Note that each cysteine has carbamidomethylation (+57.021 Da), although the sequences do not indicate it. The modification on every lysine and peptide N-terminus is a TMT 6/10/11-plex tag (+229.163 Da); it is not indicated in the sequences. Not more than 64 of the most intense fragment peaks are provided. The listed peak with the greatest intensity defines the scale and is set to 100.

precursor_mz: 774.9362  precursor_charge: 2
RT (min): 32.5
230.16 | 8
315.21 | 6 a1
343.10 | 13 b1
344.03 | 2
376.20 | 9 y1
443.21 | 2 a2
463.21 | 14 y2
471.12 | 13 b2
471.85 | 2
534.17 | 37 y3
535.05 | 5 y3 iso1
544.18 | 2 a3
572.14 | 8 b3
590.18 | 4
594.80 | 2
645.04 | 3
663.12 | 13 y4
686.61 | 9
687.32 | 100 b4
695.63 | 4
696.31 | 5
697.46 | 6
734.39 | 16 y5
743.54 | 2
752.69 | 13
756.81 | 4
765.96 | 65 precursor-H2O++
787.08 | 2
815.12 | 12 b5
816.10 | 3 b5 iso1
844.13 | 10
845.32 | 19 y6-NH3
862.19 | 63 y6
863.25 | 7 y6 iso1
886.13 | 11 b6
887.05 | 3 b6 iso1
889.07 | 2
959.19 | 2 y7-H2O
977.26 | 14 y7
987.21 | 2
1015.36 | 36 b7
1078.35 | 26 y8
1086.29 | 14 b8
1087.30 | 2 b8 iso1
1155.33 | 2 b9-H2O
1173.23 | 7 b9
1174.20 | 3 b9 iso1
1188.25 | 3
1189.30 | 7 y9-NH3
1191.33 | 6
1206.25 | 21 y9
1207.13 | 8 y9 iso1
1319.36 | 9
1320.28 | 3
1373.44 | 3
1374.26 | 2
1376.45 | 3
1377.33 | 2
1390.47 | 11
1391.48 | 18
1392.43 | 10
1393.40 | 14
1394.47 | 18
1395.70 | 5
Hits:
1. LQTDQAEASK (high)
Calculated mass: 1547.8561 Da
Explained intensity: 75%
From protein: Calcium-dependent secretion activator 1 (Cadps, Q80TJ1)
Position in protein: 429-438
Species: Mus musculus
Precursor neutral mass: 1547.858 Da
Order not fixed by the main ion series: none

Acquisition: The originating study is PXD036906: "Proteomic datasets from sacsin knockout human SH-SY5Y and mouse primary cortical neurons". Origin (species): Mus musculus. Digestion protease: trypsin. Fragmentation: CID. Fragment m/z values are accurate only to about 0.5.